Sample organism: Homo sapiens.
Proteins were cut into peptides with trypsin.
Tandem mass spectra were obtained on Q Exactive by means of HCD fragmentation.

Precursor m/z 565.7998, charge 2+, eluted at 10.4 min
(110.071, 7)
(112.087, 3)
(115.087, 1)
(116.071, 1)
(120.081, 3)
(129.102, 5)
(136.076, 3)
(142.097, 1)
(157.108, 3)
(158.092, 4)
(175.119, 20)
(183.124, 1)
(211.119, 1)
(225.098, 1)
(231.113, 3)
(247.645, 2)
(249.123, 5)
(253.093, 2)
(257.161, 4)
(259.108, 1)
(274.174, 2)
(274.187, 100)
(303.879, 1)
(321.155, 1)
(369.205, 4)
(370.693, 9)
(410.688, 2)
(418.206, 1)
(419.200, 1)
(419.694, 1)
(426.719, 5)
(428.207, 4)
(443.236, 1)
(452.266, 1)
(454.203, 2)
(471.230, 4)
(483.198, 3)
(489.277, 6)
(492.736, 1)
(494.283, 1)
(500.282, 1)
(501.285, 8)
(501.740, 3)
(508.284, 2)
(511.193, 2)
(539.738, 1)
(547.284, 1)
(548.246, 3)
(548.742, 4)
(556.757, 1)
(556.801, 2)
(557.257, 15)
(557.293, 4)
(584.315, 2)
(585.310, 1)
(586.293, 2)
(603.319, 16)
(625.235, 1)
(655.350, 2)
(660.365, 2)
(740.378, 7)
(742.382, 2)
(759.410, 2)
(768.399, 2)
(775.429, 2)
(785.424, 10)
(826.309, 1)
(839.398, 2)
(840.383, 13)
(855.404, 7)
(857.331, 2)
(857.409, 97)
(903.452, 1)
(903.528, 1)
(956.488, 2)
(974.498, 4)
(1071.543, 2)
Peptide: RANELASDVR
Reliability: 0.99
Formula: C45H79N17O17; Calculated mass: 1129.5840 Da; Precursor mass error: +0.9 ppm; Explained intensity: 60%; Bonds covered: 8 of 9; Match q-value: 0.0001; Source protein: Nebulin-related-anchoring protein (NRAP, Q86VF7); Position in protein: 254-263; Protein's organism: Homo sapiens; Observed mass: 1129.585 Da; Order not shown by the fragments: N3-E4
Fragment matches:
175.119 → y_1
274.187 → y_2
547.284 → y_5
660.365 → y_6
903.452 → y_8
974.498 → y_9
471.230 → b_4
584.315 → b_5
655.350 → b_6
742.382 → b_7
857.409 → b_8
956.488 → b_9
157.108 → y_1-H2O
158.092 → y_1-NH3
257.161 → y_2-NH3
211.119 → b_2-NH3
454.203 → b_4-NH3
839.398 → b_8-H2O
840.383 → b_8-NH3
443.236 → a_4
112.087 → imm(R-NH3)